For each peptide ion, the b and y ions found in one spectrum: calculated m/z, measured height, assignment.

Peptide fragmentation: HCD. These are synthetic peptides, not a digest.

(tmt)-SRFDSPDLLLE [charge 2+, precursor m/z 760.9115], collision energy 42
517.7589[100] b7(2+) | 1034.5105[28] b7 | 574.3009[12] b8(2+) | 735.3987[10] b4 | 1147.5945[5] b8 | 148.0604[4] y1 | 261.1445[4] y2 | 630.8429[4] b9(2+)
411.7190[3] b5(2+) | 473.3033[2] b2 | 822.4307[2] b5 | 460.2454[1] b6(2+) | 1260.6786[1] b9

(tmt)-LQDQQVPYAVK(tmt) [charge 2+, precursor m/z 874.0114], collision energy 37
806.4974[100] y5 | 842.4570[83] b5 | 586.3398[68] b3 | 376.2757[52] y1 | 941.5254[43] b6 | 714.3984[29] b4 | 343.2543[28] b1 | 475.3441[24] y2
546.3813[24] y3 | 471.3128[20] b2 | 905.5658[12] y6 | 709.4446[8] y4 | 1201.6415[5] b8 | 1272.6786[5] b9 | 1161.6830[4] y8 | 1033.6244[3] y7
1371.7469[3] b10 | 1276.7098[2] y9 | 1404.7684[2] y10 | 1038.5781[1] b7

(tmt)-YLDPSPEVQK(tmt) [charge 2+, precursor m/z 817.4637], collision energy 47
393.2336[100] b1 | 621.3445[64] b3 | 376.2757[40] y1 | 504.3343[24] y2 | 506.3176[23] b2 | 603.4027[12] y3 | 829.4981[11] y5 | 1013.5829[4] y7
805.4293[3] b5 | 718.3973[2] b4 | 732.4453[2] y4 | 916.5301[2] y6 | 1031.5247[1] b7

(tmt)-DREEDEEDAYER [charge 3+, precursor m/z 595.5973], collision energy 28
437.7088[100] b5(2+) | 624.2649[97] b8(2+) | 538.2620[49] y4 | 175.1190[36] y1 | 805.8364[30] b11(2+) | 911.3741[17] y7 | 502.2301[16] b6(2+) | 659.7834[16] b9(2+)
380.1954[15] b4(2+) | 566.7514[15] b7(2+) | 741.3151[11] b10(2+) | 653.2889[9] y5 | 315.6741[6] b3(2+) | 345.1971[6] b1 | 782.3315[6] y6 | 467.2249[5] y3
251.1528[4] b2(2+) | 304.1616[3] y2 | 720.7973[3] y11(2+) | 1026.4010[3] y8

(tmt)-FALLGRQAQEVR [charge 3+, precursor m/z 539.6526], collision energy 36
672.3853[100] b10(2+) | 274.1874[82] y2 | 561.3598[42] b3 | 175.1190[40] y1 | 607.8640[31] b9(2+) | 448.2757[22] b2 | 444.2869[16] b6(2+) | 602.3256[16] y5
721.9195[15] b11(2+) | 674.4438[14] b4 | 620.8597[11] y11(2+) | 531.2885[9] y4 | 377.2386[8] b1 | 543.8347[8] b8(2+) | 403.2299[5] y3 | 508.3161[4] b7(2+)
585.3411[4] y10(2+) | 472.2570[2] y8(2+) | 528.7991[2] y9(2+) | 443.7463[1] y7(2+) | 887.5665[1] b6

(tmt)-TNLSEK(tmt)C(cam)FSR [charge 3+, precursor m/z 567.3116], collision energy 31
774.4195[100] b5 | 763.4079[90] b9(2+) | 175.1190[67] y1 | 566.3423[62] b6(2+) | 646.3577[53] b7(2+) | 463.7576[50] y5(2+) | 719.8918[47] b8(2+) | 685.3584[35] y9(2+)
445.2608[32] b2 | 558.3448[29] b3 | 331.2179[18] b1 | 628.3370[16] y8(2+) | 571.7949[14] y7(2+) | 645.3769[12] b4 | 262.1510[6] y2 | 409.2194[6] y3
528.2789[6] y6(2+) | 569.2501[6] y4 | 1142.5825[5] y7 | 926.5079[4] y5 | 1369.7096[4] y9

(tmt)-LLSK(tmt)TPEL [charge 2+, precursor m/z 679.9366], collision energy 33
614.3893[100] b7(2+) | 501.3416[81] b5(2+) | 343.2543[50] b1 | 1016.6190[30] y7 | 456.3383[27] b2 | 450.8178[25] b4(2+) | 903.5349[24] y6 | 358.1973[17] y3
543.3704[10] b3 | 1001.6760[8] b5 | 816.5028[7] y5 | 459.2449[5] y4 | 900.6282[4] b4

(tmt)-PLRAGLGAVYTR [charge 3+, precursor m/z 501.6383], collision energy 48
175.1190[100] y1 | 447.7898[24] b7(2+) | 483.3083[23] b8(2+) | 666.3569[21] y6 | 439.2299[20] y3 | 440.3070[19] b2 | 907.4996[12] y9 | 276.1666[11] y2
538.2984[9] y4 | 836.4625[9] y8 | 298.7077[7] b3(2+) | 609.3355[6] y5 | 965.6094[6] b8 | 327.2230[5] b1 | 532.8425[5] b9(2+) | 220.1186[4] y3(2+)
362.7370[4] b5(2+) | 894.5723[4] b7 | 532.3040[2] y10(2+) | 664.8980[2] b11(2+)

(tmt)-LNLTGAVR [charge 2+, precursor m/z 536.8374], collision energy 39
175.1190[100] y1 | 799.4875[68] b6 | 728.4504[49] b5 | 730.4206[38] y7 | 457.2972[31] b2 | 343.2543[27] b1 | 570.3813[20] b3 | 898.5559[18] b7
671.4290[15] b4 | 503.2936[14] y5 | 616.3777[12] y6 | 402.2459[10] y4 | 274.1874[4] y2 | 345.2245[2] y3

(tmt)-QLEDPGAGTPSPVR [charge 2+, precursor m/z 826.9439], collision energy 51
358.2288[100] b1 | 715.3824[66] b4 | 175.1190[48] y1 | 938.5054[33] y10 | 471.3128[28] b2 | 600.3555[26] b3 | 555.3250[19] y5 | 371.2401[18] y3
869.4566[12] b6 | 841.4526[4] y9 | 940.4937[4] b7 | 274.1874[3] y2 | 458.2722[3] y4 | 713.3940[3] y7 | 784.4312[3] y8 | 812.4351[2] b5
997.5152[2] b8

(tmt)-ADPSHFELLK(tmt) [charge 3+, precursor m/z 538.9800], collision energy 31
416.2343[100] b2 | 507.2481[99] b7(2+) | 369.1926[90] b5(2+) | 600.3190[76] b4 | 489.3598[68] y2 | 731.4865[68] y4 | 602.4438[61] y3 | 376.2757[51] y1
878.5549[46] y5 | 563.7902[38] b8(2+) | 442.7268[36] b6(2+) | 737.3780[22] b5 | 508.3105[17] y6(2+) | 620.3322[4] b9(2+) | 513.2870[3] b3 | 551.8265[3] y7(2+)
301.2073[2] b1 | 439.7811[2] y5(2+)